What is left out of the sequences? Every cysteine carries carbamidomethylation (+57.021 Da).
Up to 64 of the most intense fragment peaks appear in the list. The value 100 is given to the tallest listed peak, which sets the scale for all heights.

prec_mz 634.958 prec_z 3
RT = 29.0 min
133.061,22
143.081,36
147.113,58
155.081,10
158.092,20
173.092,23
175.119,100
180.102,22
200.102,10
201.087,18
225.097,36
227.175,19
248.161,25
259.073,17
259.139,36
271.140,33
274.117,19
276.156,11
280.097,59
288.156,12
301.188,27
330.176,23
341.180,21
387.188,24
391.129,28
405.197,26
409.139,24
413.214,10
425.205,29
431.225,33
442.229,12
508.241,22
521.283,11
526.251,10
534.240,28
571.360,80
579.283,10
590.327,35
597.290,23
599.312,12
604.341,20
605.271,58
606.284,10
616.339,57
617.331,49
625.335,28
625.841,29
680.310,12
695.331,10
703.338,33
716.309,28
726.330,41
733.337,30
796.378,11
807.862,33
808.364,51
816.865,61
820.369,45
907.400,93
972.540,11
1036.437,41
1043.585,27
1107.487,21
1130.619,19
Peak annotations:
143.081	b2+
147.113	y1+
271.140	b3+
276.156	y2+
387.188	y3-H2O+
405.197	y3+
425.205	int. PPTE
526.251	int. PPTET
534.240	y4+
597.290	int. PPTETA
695.331	b7+
716.309	y6-NH3+
733.337	y6+
796.378	b8+
807.862	y15-H2O++
808.364	y15-H2O++ M+1
816.865	y15++
820.369	y7+
907.400	y8+
1036.437	y9+
1107.487	y10+
Top candidate: AAQPPTETAESSQAEEEK
Probability correct: 0.99
Chemical formula: C77H123N21O35; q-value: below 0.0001; Protein: Neuromodulin (Gap43, P06837); Protein positions: 182-199; Protein's organism: Mus musculus

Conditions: Species of origin: Mus musculus. Protein digestion was performed with trypsin. For these measurements the instrument was Q Exactive Plus and fragmentation was done by HCD.